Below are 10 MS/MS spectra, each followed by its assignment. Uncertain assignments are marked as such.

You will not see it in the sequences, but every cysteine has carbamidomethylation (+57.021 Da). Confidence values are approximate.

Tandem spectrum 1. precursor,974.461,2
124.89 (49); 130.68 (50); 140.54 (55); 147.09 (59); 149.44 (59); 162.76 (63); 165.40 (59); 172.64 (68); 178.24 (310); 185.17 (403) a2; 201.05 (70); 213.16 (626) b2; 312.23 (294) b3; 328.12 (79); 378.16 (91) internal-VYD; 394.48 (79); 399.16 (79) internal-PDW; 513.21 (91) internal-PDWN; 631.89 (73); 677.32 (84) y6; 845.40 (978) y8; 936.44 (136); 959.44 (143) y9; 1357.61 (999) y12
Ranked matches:
* VIVYDPDWNPATDDQAK at M+1 [90%]

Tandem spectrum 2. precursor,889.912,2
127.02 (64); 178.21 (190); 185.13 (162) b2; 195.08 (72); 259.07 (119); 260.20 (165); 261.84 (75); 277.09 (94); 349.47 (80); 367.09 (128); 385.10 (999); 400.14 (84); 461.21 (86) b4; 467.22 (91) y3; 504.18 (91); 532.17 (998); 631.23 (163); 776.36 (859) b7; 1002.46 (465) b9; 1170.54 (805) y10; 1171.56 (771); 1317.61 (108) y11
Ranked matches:
* ALEM[Oxidation]FPAPEPPDEYR at M+1 [90%]

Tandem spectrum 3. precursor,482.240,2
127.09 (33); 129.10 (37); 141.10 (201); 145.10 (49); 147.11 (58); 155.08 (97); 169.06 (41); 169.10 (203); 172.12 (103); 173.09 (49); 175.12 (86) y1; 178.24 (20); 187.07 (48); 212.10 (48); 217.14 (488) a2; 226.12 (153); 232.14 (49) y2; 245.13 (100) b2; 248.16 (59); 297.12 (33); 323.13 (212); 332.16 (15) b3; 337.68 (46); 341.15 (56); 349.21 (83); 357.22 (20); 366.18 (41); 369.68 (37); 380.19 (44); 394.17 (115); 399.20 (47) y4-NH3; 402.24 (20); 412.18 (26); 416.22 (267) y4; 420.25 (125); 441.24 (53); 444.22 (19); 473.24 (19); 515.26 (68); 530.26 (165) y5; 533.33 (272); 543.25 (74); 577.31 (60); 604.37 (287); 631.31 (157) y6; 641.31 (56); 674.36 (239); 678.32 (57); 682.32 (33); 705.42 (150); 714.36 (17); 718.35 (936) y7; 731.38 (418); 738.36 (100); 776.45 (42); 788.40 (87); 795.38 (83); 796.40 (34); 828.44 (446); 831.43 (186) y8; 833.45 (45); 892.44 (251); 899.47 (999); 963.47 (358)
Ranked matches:
* MLSTNPSGR at M+1 [99%]

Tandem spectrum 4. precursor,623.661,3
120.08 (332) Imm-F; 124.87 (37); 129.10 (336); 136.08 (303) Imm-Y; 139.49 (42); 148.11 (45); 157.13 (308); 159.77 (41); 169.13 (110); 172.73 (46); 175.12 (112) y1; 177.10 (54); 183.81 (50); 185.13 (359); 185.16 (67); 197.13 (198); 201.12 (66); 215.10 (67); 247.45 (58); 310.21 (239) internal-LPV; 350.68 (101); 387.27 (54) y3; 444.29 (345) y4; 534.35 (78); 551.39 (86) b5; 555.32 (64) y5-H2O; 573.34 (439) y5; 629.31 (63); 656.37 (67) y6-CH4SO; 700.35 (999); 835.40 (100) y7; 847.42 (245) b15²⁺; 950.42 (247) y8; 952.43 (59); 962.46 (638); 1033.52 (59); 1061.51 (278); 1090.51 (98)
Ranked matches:
* KLPVLYGFDDM[Oxidation]EGLVR at M+1 [90%]

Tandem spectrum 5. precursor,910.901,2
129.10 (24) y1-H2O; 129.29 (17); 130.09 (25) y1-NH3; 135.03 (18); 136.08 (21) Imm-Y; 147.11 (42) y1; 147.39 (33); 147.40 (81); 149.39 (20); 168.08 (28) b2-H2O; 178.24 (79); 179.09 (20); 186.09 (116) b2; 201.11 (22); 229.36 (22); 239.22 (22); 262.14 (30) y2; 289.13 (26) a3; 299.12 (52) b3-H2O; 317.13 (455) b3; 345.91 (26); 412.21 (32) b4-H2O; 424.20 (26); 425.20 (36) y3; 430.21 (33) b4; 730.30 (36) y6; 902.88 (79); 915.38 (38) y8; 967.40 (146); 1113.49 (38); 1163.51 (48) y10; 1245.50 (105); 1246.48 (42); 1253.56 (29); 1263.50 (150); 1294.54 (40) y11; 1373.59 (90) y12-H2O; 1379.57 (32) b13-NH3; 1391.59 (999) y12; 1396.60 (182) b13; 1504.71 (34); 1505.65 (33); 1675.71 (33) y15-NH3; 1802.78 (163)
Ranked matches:
* QGMLPMTFANPADYDK and a sodium ion in place of a proton (+21.982 Da), position not fixed by the fragments [90%]

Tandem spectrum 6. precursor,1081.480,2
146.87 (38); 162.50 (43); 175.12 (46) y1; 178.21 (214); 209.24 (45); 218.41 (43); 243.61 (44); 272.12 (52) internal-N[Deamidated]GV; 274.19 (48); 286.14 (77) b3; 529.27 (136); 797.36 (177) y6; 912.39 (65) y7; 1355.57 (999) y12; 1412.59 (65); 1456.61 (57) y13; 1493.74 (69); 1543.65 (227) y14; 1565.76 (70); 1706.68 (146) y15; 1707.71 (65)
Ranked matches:
* LN[Deamidated]GVAYSTPMSAGDCYELGR [90%]

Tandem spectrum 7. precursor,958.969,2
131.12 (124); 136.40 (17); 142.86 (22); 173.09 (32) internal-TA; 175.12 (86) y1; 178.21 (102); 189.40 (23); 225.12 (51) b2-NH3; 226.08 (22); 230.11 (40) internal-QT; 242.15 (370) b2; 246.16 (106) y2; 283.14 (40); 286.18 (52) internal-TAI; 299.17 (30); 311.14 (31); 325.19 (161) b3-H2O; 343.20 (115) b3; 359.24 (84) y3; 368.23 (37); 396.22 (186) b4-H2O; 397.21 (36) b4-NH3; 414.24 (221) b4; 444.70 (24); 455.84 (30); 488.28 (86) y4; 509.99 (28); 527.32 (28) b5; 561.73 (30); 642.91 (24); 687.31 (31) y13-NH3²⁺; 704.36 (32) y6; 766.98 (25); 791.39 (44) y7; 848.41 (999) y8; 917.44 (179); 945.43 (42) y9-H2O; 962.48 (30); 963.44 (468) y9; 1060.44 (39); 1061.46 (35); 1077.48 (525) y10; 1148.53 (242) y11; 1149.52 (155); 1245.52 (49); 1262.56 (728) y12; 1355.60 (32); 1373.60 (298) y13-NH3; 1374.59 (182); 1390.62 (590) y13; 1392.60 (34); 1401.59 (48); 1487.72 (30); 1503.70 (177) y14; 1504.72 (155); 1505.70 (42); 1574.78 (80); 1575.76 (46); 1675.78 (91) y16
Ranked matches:
* LQTAIQNANN[Deamidated]GSSEEIAR [99%]

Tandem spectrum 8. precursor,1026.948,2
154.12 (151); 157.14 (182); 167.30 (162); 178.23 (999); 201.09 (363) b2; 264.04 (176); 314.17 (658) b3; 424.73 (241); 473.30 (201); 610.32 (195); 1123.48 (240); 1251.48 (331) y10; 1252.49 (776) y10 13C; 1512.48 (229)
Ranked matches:
* EALLCNVMQNMCGGYYK at M+2 [60%]

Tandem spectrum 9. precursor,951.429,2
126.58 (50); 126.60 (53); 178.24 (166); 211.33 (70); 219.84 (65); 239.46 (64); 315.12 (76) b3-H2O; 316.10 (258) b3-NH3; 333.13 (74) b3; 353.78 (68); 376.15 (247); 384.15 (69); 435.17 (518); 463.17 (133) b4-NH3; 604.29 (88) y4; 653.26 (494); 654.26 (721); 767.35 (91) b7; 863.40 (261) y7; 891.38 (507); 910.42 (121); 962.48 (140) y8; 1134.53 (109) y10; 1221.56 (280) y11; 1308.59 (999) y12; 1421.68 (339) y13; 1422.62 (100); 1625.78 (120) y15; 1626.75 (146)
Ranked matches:
* QM[Oxidation]GFLSSGDVTSAWENR at M+1 [99%]

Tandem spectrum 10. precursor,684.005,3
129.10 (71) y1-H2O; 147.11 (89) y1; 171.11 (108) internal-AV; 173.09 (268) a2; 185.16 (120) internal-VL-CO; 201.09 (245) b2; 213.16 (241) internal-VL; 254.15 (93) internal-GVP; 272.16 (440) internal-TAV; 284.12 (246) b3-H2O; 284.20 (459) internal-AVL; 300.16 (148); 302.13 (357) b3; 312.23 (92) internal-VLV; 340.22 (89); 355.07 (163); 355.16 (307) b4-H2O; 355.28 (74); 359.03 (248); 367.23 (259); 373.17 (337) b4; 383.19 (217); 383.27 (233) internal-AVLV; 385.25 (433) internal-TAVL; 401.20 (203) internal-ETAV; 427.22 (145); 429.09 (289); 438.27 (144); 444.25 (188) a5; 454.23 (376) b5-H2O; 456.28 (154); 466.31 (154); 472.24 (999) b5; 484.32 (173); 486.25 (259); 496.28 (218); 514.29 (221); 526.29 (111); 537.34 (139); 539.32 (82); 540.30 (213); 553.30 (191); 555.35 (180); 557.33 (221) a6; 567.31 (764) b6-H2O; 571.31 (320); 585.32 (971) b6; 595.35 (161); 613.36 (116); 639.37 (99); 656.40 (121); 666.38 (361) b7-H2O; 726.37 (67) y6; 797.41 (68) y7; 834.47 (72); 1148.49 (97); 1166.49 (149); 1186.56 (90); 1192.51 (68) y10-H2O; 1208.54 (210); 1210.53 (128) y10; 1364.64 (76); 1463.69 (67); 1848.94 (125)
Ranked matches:
* AETAVLVGVPYEASTEYVK plus an aluminium ion in place of three protons (+23.958 Da), site not determined [90%]

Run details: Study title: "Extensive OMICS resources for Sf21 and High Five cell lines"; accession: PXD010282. The study's record names Spodoptera frugiperda and Trichoplusia ni. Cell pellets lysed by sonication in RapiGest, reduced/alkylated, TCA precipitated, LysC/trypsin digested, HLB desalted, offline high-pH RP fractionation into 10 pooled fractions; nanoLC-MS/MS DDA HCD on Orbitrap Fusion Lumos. Proteins were digested with trypsin. Processing: isotope clusters collapsed and converted to charge 1; other peaks left as measured.